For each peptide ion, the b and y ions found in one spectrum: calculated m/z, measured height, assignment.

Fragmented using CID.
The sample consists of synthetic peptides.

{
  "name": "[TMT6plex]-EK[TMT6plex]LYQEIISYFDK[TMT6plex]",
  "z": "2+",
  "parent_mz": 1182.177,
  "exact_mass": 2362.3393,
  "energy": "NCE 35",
  "mz": [359.213, 376.276, 491.303, 625.363, 638.371, 681.905, 716.471, 738.447, 781.963, 801.434, 829.555, 863.495, 888.466, 937.029, 992.618, 994.543, 1001.551, 1003.074, 1114.635, 1120.677, 1243.677, 1249.719, 1362.803, 1371.736, 1475.887, 1534.799, 1562.919, 1647.883, 1725.983, 1873.051, 1988.078],
  "intensity": [40, 770, 170, 170, 290, 140, 320, 120, 90, 410, 310, 30, 840, 40, 330, 320, 490, 730, 350, 440, 240, 640, 700, 230, 1000, 450, 280, 210, 120, 140, 830],
  "ann": ["b1", "y1", "y2", "b6^2", "y3", "b7^2", "b2", "b8^2", "b9^2", "y4", "b3", "b10^2", "y5", "b11^2", "b4", "b12^2", "y6", "y12^2", "y7", "b5", "y8", "b6", "b7", "y9", "b8", "y10", "b9", "y11", "b10", "b11", "b12"]
}

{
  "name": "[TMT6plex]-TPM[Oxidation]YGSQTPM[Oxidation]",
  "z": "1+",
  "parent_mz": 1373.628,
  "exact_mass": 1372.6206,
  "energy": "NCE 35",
  "mz": [575.306, 738.369, 795.391, 799.329, 882.423, 946.365, 1010.481, 1043.417, 1111.529, 1208.582],
  "intensity": [20, 60, 40, 20, 70, 200, 290, 350, 1000, 20],
  "ann": ["b3", "b4", "b5", "y7", "b6", "y8", "b7", "y9", "b8", "b9"]
}

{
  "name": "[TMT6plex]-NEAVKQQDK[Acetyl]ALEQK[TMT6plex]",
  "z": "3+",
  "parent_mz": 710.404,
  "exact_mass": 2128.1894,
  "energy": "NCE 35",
  "mz": [317.192, 373.734, 376.276, 386.232, 409.253, 450.261, 473.256, 494.305, 504.334, 514.290, 544.293, 551.819, 571.804, 615.848, 633.377, 643.361, 656.857, 679.878, 692.375, 743.925, 746.461, 748.917, 771.456, 793.459, 813.438, 817.498, 828.978, 877.468, 893.499, 899.515, 987.604, 1027.573, 1102.631, 1142.600, 1230.689, 1312.706, 1358.748, 1383.743],
  "intensity": [10, 20, 400, 40, 10, 40, 50, 90, 730, 80, 20, 20, 100, 160, 1000, 90, 240, 320, 870, 10, 670, 780, 190, 20, 640, 360, 40, 390, 30, 160, 410, 60, 110, 80, 40, 10, 20, 20],
  "ann": ["y3^2", "y4^2", "y1", "b5^2", "y5^2", "b6^2", "b2", "y6^2", "y2", "b7^2", "b3", "y7^2", "b8^2", "y8^2", "y3", "b4", "b9^2", "y9^2", "b10^2", "y10^2", "y4", "b11^2", "b5", "y11^2", "b12^2", "y5", "y12^2", "b13^2", "y13^2", "b6", "y6", "b7", "y7", "b8", "y8", "b9", "y9", "b10"]
}

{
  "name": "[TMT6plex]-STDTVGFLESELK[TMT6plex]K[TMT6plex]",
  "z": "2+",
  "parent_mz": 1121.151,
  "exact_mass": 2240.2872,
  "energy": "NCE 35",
  "mz": [376.276, 418.250, 533.277, 634.325, 652.913, 726.447, 733.534, 790.414, 804.492, 846.618, 855.016, 912.530, 933.517, 937.483, 963.053, 975.660, 1050.567, 1062.692, 1179.609, 1191.735, 1266.641, 1304.819, 1395.684, 1451.887, 1508.909, 1607.977, 1709.025, 1824.052, 1866.026, 1925.100],
  "intensity": [170, 60, 820, 270, 40, 30, 630, 240, 40, 390, 800, 40, 320, 350, 50, 140, 300, 670, 460, 390, 110, 370, 260, 170, 1000, 200, 850, 70, 200, 50],
  "ann": ["y1", "b2", "b3", "b4", "y7^2", "y8^2", "y2", "b6", "y10^2", "y3", "y11^2", "y12^2", "b13^2", "b7", "y13^2", "y4", "b8", "y5", "b9", "y6", "b10", "y7", "b11", "y8", "y9", "y10", "y11", "y12", "b13", "y13"]
}

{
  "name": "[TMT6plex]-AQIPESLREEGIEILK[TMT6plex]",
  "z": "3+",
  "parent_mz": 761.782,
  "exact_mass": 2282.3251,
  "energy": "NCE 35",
  "mz": [301.207, 301.726, 376.276, 429.266, 451.300, 489.360, 542.350, 562.835, 580.342, 602.444, 627.356, 639.403, 658.393, 691.878, 714.935, 720.388, 731.486, 768.445, 776.930, 822.972, 841.452, 844.570, 855.477, 871.498, 897.994, 901.592, 928.041, 954.536, 968.561, 992.070, 1030.635, 1124.662, 1159.677, 1253.705, 1382.748, 1741.990],
  "intensity": [111, 14, 417, 431, 14, 375, 458, 125, 28, 292, 125, 56, 111, 347, 111, 861, 306, 139, 208, 42, 736, 97, 111, 1000, 319, 458, 153, 306, 83, 250, 111, 14, 167, 14, 28, 14],
  "ann": ["b1", "y3^2", "y1", "b2", "y6^2", "y2", "b3", "b8^2", "y8^2", "y3", "b9^2", "b4", "y9^2", "b10^2", "y10^2", "b11^2", "y4", "b5", "b12^2", "y12^2", "b13^2", "y5", "b6", "y13^2", "b14^2", "y6", "y14^2", "b15^2", "b7", "y15^2", "y7", "b8", "y8", "b9", "b10", "y13"]
}

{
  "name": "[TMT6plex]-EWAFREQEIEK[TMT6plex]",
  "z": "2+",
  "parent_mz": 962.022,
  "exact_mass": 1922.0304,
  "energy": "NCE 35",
  "mz": [359.213, 376.276, 505.318, 524.774, 545.292, 580.827, 588.804, 616.329, 618.402, 653.325, 709.867, 747.445, 763.398, 774.388, 782.920, 875.504, 919.499, 1004.546, 1048.541, 1160.647, 1176.600, 1305.642, 1307.716, 1378.753, 1418.727, 1547.769, 1564.832],
  "intensity": [170, 1000, 310, 20, 170, 100, 80, 120, 530, 170, 50, 90, 110, 390, 190, 590, 200, 190, 130, 80, 80, 260, 260, 80, 170, 190, 80],
  "ann": ["b1", "y1", "y2", "b6^2", "b2", "y7^2", "b7^2", "b3", "y3", "b8^2", "b9^2", "y4", "b4", "b10^2", "y10^2", "y5", "b5", "y6", "b6", "y7", "b7", "b8", "y8", "y9", "b9", "b10", "y10"]
}

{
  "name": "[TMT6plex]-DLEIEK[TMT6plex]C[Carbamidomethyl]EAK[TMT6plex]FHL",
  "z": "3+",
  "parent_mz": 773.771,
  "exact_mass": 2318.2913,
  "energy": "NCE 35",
  "mz": [269.161, 345.197, 416.229, 458.281, 487.287, 567.302, 587.324, 593.858, 673.873, 700.408, 738.394, 745.931, 810.453, 829.450, 844.524, 866.995, 931.516, 952.542, 973.567, 988.058, 1026.076, 1133.598, 1186.708],
  "intensity": [85, 458, 68, 169, 68, 51, 390, 220, 186, 254, 441, 1000, 136, 305, 186, 237, 186, 288, 136, 322, 322, 68, 34],
  "ann": ["y2", "b1", "y3", "b2", "y6^2", "y7^2", "b3", "b6^2", "b7^2", "b4", "b8^2", "y8^2", "y9^2", "b5", "y5", "y10^2", "y11^2", "b10^2", "y6", "y12^2", "b11^2", "y7", "b6"]
}

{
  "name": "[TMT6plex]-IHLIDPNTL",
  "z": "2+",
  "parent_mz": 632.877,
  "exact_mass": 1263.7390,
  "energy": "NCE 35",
  "mz": [343.254, 411.258, 444.245, 459.784, 480.313, 516.806, 559.272, 567.329, 593.397, 672.356, 706.481, 785.440, 821.508, 918.561, 922.499, 1032.604],
  "intensity": [30, 70, 310, 30, 50, 370, 220, 310, 110, 10, 480, 20, 1000, 20, 20, 20],
  "ann": ["b1", "b5^2", "y4", "b6^2", "b2", "b7^2", "y5", "b8^2", "b3", "y6", "b4", "y7", "b5", "b6", "y8", "b7"]
}